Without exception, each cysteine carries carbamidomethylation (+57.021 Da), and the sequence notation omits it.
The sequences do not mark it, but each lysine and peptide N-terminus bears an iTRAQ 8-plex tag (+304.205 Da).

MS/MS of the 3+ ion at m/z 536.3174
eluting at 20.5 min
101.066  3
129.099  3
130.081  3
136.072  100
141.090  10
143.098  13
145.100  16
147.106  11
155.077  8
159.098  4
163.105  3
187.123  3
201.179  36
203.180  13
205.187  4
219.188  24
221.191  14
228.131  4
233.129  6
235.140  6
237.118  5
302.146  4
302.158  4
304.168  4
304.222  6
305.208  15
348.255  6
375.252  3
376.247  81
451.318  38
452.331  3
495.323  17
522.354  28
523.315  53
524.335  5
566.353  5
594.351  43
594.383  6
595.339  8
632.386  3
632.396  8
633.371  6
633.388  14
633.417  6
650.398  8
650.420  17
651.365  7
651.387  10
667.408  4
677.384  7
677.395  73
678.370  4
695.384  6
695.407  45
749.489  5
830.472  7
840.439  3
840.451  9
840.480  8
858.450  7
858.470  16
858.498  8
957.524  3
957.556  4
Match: AFATYVQAK
Match confidence: 99%
Alternatives: -
Modified residues: only the fixed ones; Molecular formula: C61[13C]14H119N17[15N]2O19; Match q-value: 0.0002; Neutral mass: 1605.930 Da; Stretches of unproven order: none
Peak annotations: a1 = 348.255, y4^2 = 375.252, b1 = 376.247, y1 = 451.318, a2 = 495.323, y2 = 522.354, b2 = 523.315, a3 = 566.353, b3 = 594.351, y3-NH3 = 633.388, y3 = 650.420, a4 = 667.408, b4-H2O = 677.395, b4 = 695.407, y4 = 749.489, a5 = 830.472, b5-H2O = 840.451, b5 = 858.470, b6 = 957.524

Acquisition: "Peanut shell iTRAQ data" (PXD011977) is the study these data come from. In terms of species, the sample is from Arachis hypogaea. Experimental condition: run type: fraction series; material: shell; extract: high-pH reversed-phase peptide fraction; itraq channels: mixed treatment conditions. Protease used: trypsin. The mass spectrometer was TripleTOF 5600.